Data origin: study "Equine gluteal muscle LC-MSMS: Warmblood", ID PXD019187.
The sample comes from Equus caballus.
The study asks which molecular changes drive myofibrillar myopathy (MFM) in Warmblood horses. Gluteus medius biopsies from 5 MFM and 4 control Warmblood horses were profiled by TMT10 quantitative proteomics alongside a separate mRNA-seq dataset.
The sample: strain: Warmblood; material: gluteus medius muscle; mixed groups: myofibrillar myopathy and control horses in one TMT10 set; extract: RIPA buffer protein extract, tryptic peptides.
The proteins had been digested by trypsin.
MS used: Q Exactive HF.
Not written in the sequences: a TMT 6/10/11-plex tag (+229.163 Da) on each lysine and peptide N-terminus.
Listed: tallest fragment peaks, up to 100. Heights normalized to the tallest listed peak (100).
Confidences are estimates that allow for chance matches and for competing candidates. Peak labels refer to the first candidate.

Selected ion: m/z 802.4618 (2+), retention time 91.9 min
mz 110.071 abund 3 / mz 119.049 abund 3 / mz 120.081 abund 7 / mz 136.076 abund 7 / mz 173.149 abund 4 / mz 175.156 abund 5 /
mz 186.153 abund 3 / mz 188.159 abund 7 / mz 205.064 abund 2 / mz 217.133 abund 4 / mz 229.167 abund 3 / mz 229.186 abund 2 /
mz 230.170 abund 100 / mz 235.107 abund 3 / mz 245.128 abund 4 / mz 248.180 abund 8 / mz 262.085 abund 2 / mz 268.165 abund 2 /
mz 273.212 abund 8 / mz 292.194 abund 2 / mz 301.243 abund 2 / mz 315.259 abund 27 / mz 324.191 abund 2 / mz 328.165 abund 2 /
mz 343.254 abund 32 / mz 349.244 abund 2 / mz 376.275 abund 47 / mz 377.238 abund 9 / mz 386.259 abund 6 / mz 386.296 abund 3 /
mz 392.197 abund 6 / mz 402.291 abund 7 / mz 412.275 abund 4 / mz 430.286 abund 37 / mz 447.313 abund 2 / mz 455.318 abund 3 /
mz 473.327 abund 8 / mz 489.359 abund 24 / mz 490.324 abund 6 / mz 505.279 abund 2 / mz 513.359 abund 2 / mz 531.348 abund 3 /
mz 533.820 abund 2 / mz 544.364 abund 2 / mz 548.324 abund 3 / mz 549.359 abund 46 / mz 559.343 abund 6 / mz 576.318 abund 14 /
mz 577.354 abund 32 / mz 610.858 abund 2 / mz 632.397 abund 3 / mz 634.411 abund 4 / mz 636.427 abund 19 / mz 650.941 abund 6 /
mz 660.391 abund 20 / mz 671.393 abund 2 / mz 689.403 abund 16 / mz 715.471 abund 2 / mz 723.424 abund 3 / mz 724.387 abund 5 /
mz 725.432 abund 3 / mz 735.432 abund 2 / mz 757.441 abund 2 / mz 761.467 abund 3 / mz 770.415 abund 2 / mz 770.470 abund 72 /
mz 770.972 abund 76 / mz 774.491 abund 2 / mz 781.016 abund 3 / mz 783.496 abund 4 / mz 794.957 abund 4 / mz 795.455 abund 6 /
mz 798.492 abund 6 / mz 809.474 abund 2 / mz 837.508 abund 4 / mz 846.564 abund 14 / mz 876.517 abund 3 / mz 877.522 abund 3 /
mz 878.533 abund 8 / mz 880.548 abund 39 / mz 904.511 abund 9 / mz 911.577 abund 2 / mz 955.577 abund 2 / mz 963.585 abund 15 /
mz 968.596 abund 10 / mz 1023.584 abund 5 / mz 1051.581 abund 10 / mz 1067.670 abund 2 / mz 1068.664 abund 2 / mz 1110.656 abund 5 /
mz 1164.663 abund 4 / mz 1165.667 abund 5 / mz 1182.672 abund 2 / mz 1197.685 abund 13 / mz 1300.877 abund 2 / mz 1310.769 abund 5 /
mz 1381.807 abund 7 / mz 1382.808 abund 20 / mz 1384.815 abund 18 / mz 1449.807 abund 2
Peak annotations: 376.275 = y1 | 489.359 = y2 | 636.427 = y3 | 783.496 = y4 | 880.548 = y5 | 343.254 = b1 | 430.286 = b2 | 577.354 = b3 | 724.387 = b4 | 963.585 = y6-CH4SO | 1110.656 = y7-CH4SO | 1197.685 = y8-CH4SO | 412.275 = b2-H2O | 559.343 = b3-H2O | 660.391 = b4-CH4SO | 757.441 = b5-CH4SO | 904.511 = b6-CH4SO | 1051.581 = b7-CH4SO | 1164.663 = b8-CH4SO | 315.259 = a1 | 402.291 = a2 | 549.359 = a3 | 770.470 = prec-CH4SO 2+ | 392.197 = int(PFF) | 505.279 = int(PFFL) | 120.081 = Imm-F | 230.170 = cleaved tag | 770.972 = prec-CH4SO 2+ iso1 | 1165.667 = b8-CH4SO iso1
Best hit: LSFM[Oxidation]PFFLK
How sure: 99%
PTMs: oxidation on M4 | Chemical formula: C74[13C]8H124N12[15N]2O16S | Calculated monoisotopic mass: 1602.9250 Da | Matched intensity: 67% | Bond coverage: 8 of 8 | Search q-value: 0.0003 | Protein match: Dihydrolipoamide acetyltransferase component of pyruvate dehydrogenase complex (DBT, A0A3Q2I278) | Residues: 303-311 | Observed mass: 1602.909 Da | Order not shown by the fragments: none